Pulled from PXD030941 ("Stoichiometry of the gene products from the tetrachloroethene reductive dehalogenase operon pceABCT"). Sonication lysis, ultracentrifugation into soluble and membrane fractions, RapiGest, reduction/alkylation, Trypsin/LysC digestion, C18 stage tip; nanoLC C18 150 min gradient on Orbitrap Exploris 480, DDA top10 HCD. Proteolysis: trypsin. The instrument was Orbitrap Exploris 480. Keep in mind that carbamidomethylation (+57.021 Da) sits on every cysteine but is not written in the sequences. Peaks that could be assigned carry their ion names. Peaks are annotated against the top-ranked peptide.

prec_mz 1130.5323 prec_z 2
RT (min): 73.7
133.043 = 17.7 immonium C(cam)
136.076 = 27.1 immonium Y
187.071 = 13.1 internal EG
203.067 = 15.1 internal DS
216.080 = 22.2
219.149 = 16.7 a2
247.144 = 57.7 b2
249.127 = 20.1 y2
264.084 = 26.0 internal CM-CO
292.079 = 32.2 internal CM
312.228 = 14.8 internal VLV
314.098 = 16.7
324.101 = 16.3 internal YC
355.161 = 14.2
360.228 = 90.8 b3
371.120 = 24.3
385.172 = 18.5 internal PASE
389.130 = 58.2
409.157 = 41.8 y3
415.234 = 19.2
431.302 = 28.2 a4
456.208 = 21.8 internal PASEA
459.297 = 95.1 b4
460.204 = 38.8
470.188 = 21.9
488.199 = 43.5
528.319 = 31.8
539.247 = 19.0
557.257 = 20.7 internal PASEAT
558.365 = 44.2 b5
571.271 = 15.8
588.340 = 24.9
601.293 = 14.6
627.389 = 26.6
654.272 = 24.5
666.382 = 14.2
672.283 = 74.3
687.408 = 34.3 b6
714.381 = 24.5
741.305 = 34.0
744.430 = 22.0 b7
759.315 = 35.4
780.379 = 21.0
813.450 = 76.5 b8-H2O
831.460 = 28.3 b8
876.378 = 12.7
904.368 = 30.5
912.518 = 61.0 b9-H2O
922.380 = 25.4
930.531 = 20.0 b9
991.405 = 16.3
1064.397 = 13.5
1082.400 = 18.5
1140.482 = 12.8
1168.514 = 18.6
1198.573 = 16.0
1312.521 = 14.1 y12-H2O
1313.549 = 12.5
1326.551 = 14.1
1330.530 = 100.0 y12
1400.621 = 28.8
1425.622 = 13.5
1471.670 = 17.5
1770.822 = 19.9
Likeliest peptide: FVLVVEGSVPASEATDSYCMV
Reliability: near certain
Runners-up: none in contention
Explained intensity: 52%
Backbone bonds with an ion: 10 of 20